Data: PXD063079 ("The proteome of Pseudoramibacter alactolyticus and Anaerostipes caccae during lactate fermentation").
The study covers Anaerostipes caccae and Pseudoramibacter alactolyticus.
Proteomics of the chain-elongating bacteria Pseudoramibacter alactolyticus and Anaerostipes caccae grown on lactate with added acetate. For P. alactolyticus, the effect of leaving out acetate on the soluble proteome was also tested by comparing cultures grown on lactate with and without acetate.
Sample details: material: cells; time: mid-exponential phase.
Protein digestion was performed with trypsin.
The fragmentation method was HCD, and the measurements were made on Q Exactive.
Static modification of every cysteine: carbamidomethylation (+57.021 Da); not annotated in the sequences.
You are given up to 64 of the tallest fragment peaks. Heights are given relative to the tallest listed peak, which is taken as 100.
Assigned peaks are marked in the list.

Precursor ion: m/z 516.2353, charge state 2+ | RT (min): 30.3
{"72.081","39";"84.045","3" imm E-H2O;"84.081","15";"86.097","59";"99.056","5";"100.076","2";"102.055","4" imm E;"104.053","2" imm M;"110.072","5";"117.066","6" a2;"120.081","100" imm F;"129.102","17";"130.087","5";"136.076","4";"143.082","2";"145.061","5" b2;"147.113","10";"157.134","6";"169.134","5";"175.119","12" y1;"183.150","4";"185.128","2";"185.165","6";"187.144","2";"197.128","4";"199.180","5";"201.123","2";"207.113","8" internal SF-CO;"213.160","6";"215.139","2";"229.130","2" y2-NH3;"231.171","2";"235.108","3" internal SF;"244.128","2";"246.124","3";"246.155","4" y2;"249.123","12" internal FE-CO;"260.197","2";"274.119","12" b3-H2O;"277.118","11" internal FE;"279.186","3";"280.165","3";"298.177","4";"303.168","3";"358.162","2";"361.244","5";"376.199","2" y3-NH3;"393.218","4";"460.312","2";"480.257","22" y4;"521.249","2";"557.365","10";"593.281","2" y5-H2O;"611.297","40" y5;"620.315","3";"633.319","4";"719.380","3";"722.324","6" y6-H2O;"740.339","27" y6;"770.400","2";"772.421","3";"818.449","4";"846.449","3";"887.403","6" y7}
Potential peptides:
1) GSFEMSFAR - 0.99
Mods: none
Calculated mass: 1030.4542 Da
Mass error: +1.8 ppm
Backbone bonds with an ion: 6 of 8
Precursor neutral mass: 1030.456 Da
Residues whose order the peaks leave open: G1-S2, S6-F7